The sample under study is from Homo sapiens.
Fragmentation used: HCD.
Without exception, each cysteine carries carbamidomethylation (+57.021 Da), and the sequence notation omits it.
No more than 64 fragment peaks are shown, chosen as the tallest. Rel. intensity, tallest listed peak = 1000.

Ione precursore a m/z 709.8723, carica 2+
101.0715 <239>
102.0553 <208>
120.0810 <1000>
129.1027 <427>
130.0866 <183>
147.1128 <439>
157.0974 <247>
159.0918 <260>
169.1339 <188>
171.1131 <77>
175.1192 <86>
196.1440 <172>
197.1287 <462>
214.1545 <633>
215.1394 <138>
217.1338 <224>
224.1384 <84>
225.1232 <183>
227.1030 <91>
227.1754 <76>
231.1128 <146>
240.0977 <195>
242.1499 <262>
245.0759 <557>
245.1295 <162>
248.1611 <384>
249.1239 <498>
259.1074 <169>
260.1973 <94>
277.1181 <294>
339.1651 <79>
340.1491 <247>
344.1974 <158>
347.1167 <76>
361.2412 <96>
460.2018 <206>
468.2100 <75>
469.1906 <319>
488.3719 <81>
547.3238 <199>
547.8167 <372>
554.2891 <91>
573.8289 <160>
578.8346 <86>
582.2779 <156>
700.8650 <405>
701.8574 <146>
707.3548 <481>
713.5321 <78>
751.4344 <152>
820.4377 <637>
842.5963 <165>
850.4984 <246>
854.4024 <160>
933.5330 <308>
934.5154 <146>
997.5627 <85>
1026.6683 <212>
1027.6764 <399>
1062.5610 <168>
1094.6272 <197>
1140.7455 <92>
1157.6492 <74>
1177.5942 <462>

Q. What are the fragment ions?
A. y1 +K = 147.1128 | y2 +T = 248.1611 | y3 +L = 361.2412 | y4 +W = 547.3238 | y5 +C = 707.3548 | y6 +I = 820.4377 | y8 +EI = 1062.5610 | y9 +D = 1177.5942 | b2 +QL = 242.1499 | y1-H2O = 129.1027 | y1-NH3 = 130.0866 | b2-H2O = 224.1384 | b2-NH3 = 225.1232 | b3-H2O = 339.1651 | b3-NH3 = 340.1491 | b4-H2O = 468.2100 | b4-NH3 = 469.1906 | b5-NH3 = 582.2779 | b7-H2O = 854.4024 | a1 = 101.0715 | a2 = 214.1545 | prec-H2O²⁺ = 700.8650 | LT-H2O internal = 197.1287 | LT internal = 215.1394 | II internal = 227.1754 | DE internal = 245.0759 | CW internal = 347.1167 | ICW internal = 460.2018 | E immonium = 102.0553 | W immonium = 159.0918

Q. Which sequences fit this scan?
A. QLDEIICWLTK
Certainty: 0.99

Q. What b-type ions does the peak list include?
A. b2.

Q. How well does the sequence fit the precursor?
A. Theory gives m/z 709.8710; the error is then +1.8 ppm.